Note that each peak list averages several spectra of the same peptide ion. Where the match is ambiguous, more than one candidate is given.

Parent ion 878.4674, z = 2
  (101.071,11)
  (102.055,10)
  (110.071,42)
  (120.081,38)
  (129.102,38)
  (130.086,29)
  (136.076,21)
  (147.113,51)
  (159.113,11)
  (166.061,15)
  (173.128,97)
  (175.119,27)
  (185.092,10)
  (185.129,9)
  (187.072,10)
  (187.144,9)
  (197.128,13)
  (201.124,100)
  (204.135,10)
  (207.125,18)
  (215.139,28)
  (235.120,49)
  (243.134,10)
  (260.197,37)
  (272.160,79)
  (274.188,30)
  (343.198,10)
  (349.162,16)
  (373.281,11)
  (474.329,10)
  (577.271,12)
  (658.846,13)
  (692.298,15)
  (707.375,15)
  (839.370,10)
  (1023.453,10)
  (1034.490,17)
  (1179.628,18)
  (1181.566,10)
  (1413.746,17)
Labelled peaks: y1 = 147.113 | y2 = 260.197 | y3 = 373.281 | y4 = 474.329 | y10 = 1179.628 | y11^2 = 658.846 | y12 = 1413.746 | y12^2 = 707.375 | b2 = 201.124 | b3 = 272.160 | b4 = 343.198 | b10 = 1034.490 | b11 = 1181.566 | y1-H2O = 129.102 | y1-NH3 = 130.086 | a2 = 173.128 | int. TL-CO = 187.144 | int. TL-H2O = 197.128 | int. PH-CO = 207.125 | int. TL = 215.139 | int. PH = 235.120 | int. PHN = 349.162 | int. PHNLD = 577.271 | int. PHNLDD = 692.298 | imm H = 110.071 | imm F = 120.081
Top candidate: TVAAPHNLDDFTTLLK, almost certain
Backbone bonds with an ion: 11 of 15 | Source protein: Aldehyde reductase YahK (yahK, P75691) | Position in protein: 244-259 | Protein's organism: Escherichia coli

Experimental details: The biological material was derived from Escherichia coli. Fragmentation method: HCD.